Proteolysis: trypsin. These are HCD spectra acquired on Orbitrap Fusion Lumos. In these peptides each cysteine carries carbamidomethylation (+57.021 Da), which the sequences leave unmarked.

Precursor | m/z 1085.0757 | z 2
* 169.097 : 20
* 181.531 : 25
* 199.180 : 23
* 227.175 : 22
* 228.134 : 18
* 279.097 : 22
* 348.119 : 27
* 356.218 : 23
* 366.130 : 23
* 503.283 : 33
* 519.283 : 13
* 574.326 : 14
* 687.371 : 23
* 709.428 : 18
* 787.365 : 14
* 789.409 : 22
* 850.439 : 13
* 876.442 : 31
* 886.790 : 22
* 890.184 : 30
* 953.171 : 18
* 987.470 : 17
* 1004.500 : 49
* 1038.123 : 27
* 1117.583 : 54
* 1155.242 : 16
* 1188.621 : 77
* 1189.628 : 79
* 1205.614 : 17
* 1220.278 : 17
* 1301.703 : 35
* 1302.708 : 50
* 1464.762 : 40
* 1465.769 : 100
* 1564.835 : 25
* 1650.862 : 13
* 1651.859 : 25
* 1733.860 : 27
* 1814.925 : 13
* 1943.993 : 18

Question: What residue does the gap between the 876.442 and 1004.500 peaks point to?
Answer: The spacing of 128.058 matches glutamine (Q), whose residue mass is 128.059.

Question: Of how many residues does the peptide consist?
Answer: 20 residues in total.

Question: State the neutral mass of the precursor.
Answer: Multiplying (m/z − 1.00728) by 2 gives a neutral mass of 2168.137 Da.

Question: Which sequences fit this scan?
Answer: IIEYSVYLAIQSSQAGGELK - high, 99%

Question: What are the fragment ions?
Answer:
  199.180 a2
  227.175 b2
  356.218 b3
  503.283 y5
  519.283 b4
  687.371 b6-18
  789.409 y8
  850.439 b7-18
  876.442 y9
  987.470 y10-17
  1004.500 y10
  1117.583 y11
  1188.621 y12
  1189.628 y12+i
  1301.703 y13
  1302.708 y13+i
  1464.762 y14
  1650.862 y16
  1651.859 y16+i